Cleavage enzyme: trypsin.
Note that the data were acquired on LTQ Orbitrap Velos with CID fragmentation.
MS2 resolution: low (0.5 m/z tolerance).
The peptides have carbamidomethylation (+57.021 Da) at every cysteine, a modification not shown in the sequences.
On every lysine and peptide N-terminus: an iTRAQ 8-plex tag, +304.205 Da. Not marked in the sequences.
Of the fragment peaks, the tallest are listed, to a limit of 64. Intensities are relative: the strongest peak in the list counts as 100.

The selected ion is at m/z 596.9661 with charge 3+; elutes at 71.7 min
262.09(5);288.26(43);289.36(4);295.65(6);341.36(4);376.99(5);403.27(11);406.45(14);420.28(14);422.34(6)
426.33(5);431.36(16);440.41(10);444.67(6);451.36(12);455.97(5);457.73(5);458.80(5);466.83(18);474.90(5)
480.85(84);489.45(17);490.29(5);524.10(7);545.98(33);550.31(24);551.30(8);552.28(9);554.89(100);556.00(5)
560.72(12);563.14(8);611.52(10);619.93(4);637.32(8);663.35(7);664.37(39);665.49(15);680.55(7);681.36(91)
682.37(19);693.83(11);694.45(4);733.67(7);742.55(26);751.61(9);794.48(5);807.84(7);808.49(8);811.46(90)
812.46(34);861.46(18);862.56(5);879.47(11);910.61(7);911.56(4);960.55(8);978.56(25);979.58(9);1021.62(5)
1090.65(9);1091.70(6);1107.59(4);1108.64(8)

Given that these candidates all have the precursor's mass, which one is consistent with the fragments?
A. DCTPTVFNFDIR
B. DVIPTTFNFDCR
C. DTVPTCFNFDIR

A, peptide DCTPTVFNFDIR.

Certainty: 0.99
Matched peaks: y2 (288.26) | y3 (403.27) | y6++ (406.45) | b1 (420.28) | b5++ (440.41) | y7++ (455.97) | b6-H2O++ (480.85) | y9-H2O++ (545.98) | y4 (550.31) | y4 M+1 (551.30) | a2 (552.28) | y9++ (554.89) | b8-H2O++ (611.52) | b3-H2O (663.35) | y5 (664.37) | y5 M+1 (665.49) | b3 (681.36) | b3 M+1 (682.37) | b9++ (693.83) | b10-H2O++ (742.55) | b10++ (751.61) | b11++ (807.84) | y6 (811.46) | y6 M+1 (812.46) | b5-H2O (861.46) | b5-H2O M+1 (862.56) | b5 (879.47) | y7 (910.61) | y7 M+1 (911.56) | b6-H2O (960.55) | b6 (978.56) | b6 M+1 (979.58) | y9-H2O (1090.65) | y9-H2O M+1 (1091.70) | b7-H2O (1107.59) | y9 (1108.64)